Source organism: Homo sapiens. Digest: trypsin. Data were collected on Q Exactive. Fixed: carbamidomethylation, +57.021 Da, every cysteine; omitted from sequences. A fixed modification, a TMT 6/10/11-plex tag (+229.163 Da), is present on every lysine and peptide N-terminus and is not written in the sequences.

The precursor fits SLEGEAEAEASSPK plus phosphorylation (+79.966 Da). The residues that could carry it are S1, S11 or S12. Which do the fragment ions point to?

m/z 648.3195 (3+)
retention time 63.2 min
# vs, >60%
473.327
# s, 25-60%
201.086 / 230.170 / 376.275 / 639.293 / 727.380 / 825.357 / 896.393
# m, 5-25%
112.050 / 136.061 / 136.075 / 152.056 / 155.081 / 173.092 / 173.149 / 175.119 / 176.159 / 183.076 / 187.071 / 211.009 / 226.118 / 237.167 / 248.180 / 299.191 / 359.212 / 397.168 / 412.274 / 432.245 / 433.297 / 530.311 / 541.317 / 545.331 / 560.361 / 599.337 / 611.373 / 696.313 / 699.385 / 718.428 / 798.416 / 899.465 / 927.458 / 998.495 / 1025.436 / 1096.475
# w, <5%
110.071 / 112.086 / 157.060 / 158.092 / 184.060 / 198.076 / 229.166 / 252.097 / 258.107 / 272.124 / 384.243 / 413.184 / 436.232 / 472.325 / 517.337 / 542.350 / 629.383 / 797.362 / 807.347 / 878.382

The site is S1, and the peptide is written S[Phospho]LEGEAEAEASSPK. On the basis of b3 at 639.293, b5 at 825.357 and b6 at 896.393, the site that fits is S1, not S11. The modification must be on S1, not on S12, to fit b3 at 639.293, b5 at 825.357 and b6 at 896.393.

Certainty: confident
Annotated peaks:
ion	m/z
y1	376.275
y2	473.327
y2++	237.167
y3	560.361
y5	718.428
b1	397.168
b3	639.293
b4	696.313
b5	825.357
b6	896.393
b7	1025.436
b8	1096.475
y3-H2O	542.350
y4-H2O	629.383
b2-H3PO4	412.274
b3-H3PO4	541.317
b5-H3PO4	727.380
b5-H2O	807.347
b6-H3PO4	798.416
b6-H2O	878.382
b7-H3PO4	927.458
b8-H3PO4	998.495
a5	797.362
internal-EA-CO	173.092
internal-EA-H2O	183.076
internal-EG	187.071
internal-EA	201.086
internal-GEA	258.107
internal-AEA	272.124
cleaved tag	230.170